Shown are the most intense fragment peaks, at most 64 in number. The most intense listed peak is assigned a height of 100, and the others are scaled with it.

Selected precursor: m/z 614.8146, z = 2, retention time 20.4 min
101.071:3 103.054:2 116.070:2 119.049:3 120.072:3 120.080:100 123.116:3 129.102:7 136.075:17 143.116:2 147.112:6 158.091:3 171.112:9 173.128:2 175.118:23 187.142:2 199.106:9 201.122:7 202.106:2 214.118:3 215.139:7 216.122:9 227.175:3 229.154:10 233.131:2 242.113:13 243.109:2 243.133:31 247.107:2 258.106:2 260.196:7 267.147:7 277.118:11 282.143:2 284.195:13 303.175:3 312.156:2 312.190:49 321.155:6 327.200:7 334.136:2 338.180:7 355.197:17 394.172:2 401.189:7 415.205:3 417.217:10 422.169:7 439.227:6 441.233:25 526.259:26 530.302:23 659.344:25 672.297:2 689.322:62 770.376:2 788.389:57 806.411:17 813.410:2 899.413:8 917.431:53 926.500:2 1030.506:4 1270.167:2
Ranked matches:
#1 (fo)-GILEVYSTYR (prob. 0.90)
Mods: formylation on the N-terminus
Precursor error: +0.9 ppm
Share of listed intensity explained: 55%
Backbone bonds with an ion: 8 of 9
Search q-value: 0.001
Protein match: V-type proton ATPase subunit d (vatD-1, P54641)
Protein's organism: Dictyostelium discoideum
Interpreted peaks: imm. Y 136.08, y1-NH3 158.09, a2 171.11, y1 175.12, b2 199.11, int(LE-CO) 215.14, int(IL) 227.18, int(LE) 243.13, a3 284.20, b3 312.19, y2-NH3 321.16, y2 338.18, y3 439.23, b4 441.23, y4 526.26, y5-NH3 672.30, y5 689.32, y6-H2O 770.38, y6 788.39, y7-H2O 899.41, y7 917.43, y8 1030.51

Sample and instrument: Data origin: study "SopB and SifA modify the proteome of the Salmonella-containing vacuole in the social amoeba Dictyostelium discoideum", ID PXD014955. Organisms in this study: Dictyostelium discoideum and Salmonella enterica subsp. enterica serovar Typhimurium str. 14028S. Recorded for this sample: fraction: gel slice 6. Cleavage enzyme: trypsin. These are HCD spectra acquired on Q Exactive.